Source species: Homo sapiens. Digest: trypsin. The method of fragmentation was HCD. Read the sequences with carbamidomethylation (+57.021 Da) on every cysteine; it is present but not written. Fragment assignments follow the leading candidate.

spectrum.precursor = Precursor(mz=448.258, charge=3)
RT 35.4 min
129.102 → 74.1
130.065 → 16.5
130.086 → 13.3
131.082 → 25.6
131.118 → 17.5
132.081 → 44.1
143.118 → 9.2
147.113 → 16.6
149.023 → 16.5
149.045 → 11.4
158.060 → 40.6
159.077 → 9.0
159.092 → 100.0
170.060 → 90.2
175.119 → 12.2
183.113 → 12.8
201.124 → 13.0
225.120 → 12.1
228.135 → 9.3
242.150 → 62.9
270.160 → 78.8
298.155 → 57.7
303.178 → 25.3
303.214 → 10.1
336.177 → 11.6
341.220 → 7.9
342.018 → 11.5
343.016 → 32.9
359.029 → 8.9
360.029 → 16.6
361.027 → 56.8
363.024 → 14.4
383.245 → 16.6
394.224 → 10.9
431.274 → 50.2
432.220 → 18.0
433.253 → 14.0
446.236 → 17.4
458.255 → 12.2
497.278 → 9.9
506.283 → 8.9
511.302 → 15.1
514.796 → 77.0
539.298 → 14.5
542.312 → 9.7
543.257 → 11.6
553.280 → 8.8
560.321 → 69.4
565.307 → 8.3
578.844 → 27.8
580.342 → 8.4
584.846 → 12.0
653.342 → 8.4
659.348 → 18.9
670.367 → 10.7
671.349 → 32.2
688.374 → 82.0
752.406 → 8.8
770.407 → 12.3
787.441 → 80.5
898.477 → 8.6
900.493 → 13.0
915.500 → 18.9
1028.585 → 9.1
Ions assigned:
147.113,y(1) +K
303.214,y(2) +R
431.274,y(3) +Q
560.321,y(4) +E
688.374,y(5) +Q
787.441,y(6) +V
394.224,y(6)++
915.500,y(7) +Q
458.255,y(7)++
1028.585,y(8) +L
514.796,y(8)++
578.844,y(9)++ +K
129.102,y(1)-H2O
130.086,y(1)-NH3
670.367,y(5)-H2O
671.349,y(5)-NH3
336.177,y(5)-NH3++
898.477,y(7)-NH3
506.283,y(8)-NH3++
298.155,b(2)-NH3
539.298,b(4)-NH3
228.135,internal-QV
242.150,internal-LQ
341.220,internal-LQV
159.092,immonium W
Peptide call: WKLQVQEQRK
Match probability: 99%
PTMs: none | Elemental formula: C60H99N19O16 | Calculated mass: 1341.7517 Da | Share of listed intensity explained: 53% | Cleavages seen: 9 of 9 | Observed mass: 1341.752 Da | Order not fixed by the main ion series: none